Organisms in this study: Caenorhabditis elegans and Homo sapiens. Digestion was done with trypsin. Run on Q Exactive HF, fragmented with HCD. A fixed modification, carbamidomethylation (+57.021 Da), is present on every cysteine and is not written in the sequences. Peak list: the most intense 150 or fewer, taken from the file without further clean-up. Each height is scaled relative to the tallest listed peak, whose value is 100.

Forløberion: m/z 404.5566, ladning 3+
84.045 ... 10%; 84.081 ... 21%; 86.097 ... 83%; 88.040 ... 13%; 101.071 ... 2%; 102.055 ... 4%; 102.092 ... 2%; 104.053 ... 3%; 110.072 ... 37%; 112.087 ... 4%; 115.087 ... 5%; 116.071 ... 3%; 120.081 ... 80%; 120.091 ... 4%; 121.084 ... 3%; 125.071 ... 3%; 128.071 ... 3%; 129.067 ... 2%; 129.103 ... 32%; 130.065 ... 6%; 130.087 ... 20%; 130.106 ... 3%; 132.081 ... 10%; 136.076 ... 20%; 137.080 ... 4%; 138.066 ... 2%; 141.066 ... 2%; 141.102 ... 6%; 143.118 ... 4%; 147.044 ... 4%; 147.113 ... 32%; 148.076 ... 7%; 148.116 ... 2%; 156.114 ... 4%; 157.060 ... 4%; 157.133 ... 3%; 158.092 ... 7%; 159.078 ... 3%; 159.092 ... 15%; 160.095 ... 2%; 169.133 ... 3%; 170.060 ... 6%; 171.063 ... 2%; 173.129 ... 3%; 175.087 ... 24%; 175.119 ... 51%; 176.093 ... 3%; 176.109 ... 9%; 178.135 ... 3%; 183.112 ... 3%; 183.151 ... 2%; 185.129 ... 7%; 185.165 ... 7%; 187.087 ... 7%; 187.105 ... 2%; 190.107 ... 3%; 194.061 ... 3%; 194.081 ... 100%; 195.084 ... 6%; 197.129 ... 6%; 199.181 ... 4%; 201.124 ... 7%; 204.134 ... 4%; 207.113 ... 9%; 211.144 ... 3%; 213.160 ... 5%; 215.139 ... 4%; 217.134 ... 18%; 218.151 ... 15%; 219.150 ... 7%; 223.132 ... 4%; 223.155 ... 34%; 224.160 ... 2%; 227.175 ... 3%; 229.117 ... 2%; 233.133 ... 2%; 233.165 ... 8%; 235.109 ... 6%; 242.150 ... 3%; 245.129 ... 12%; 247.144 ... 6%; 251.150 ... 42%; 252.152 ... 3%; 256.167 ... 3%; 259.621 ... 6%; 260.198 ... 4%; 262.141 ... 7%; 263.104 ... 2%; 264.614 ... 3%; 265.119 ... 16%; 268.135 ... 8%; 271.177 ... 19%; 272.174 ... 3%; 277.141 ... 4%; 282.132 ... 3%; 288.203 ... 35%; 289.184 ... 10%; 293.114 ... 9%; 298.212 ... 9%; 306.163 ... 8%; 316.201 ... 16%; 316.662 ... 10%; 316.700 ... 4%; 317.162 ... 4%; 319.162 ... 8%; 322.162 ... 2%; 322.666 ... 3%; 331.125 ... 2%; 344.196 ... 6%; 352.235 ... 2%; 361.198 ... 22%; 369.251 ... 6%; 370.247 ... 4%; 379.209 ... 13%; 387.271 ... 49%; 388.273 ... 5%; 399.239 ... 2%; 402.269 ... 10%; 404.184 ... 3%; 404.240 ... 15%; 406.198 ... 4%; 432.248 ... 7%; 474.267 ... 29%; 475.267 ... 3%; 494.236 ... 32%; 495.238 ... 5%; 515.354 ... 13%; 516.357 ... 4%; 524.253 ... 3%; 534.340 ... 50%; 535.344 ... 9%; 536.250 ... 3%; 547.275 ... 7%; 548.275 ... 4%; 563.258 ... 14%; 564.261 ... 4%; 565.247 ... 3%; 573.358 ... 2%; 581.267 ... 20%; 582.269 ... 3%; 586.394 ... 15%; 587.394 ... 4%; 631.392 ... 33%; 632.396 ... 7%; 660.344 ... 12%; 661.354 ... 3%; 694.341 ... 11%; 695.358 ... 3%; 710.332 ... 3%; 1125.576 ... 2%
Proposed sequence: HIQDSPFVLR - 99%
Modifications: none
Formula: C55H86N16O15
Calculated monoisotopic mass: 1210.6459 Da
Error: +1.7 ppm
Share of listed intensity explained: 50%
Order not fixed by the main ion series: H1-I2
Labelled peaks: y1 = 175.119, y2 = 288.203, y3 = 387.271, y4 = 534.340, y5 = 631.392, y5^2+ = 316.201, b2 = 251.150, b3 = 379.209, b3^2+ = 190.107, b4 = 494.236, b5 = 581.267, y1-17 = 158.092, y2-17 = 271.177, y3-17 = 370.247, b3-18 = 361.198, b5-18 = 563.258, b5-18^2+ = 282.132, a2 = 223.155, internal-VL-28 = 185.165, internal-VL = 213.160, internal-PF-28 = 217.134, internal-FV-28 = 219.150, internal-IQ = 242.150, internal-PF = 245.129, internal-FV = 247.144, internal-QDS = 331.125, internal-PFV = 344.196, imm. Q-17 = 84.045, imm. L/I = 86.097, imm. D = 88.040, imm. Q = 101.071, imm. H = 110.072, imm. R-17 = 112.087, imm. F = 120.081, imm. F iso1 = 121.084, a2 iso1 = 224.160, b2 iso1 = 252.152, y5^2+ iso1 = 316.700, y3 iso1 = 388.273, b4 iso1 = 495.238, y4 iso1 = 535.344, b5-18 iso1 = 564.261, b5 iso1 = 582.269, y5 iso1 = 632.396